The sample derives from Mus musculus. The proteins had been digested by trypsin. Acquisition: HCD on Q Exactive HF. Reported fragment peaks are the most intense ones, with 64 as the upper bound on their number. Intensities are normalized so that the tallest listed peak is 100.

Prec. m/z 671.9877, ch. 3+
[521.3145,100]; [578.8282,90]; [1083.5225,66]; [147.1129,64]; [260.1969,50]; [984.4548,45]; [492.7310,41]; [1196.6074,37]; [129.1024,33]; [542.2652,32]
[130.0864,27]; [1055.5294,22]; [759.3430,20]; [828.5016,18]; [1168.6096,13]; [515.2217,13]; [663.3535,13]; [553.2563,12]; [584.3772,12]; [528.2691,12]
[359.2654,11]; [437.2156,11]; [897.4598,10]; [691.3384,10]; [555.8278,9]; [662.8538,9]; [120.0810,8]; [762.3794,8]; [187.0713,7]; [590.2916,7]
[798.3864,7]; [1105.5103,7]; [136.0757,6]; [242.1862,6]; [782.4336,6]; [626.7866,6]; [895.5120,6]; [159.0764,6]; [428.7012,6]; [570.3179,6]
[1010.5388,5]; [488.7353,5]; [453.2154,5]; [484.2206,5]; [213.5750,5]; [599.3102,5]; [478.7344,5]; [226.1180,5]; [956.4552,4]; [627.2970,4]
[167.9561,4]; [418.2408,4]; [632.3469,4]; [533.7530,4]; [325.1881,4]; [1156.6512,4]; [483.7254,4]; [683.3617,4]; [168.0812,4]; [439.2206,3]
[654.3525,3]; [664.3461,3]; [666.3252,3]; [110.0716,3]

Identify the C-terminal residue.
The residue is lysine (K).

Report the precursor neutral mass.
Evaluating 3 × (m/z − 1.00728) gives 2012.941 Da.

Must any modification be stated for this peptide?
Yes, the peptide is modified: deamidation on N14.

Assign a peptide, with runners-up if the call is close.
- GDYHRYLAEFATGN[+0.9840]DRK (95%)

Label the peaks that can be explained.
m/z 147.11: y1
m/z 129.10: y1-H2O
m/z 130.09: y1-NH3
m/z 553.26: b9++
m/z 691.34: y6
m/z 120.08: immonium F
m/z 762.38: y7
m/z 590.29: y5
m/z 1105.51: b9
m/z 136.08: immonium Y
m/z 626.79: b10++
m/z 488.74: b8++
m/z 453.22: b7++
m/z 418.24: y3
m/z 110.07: immonium H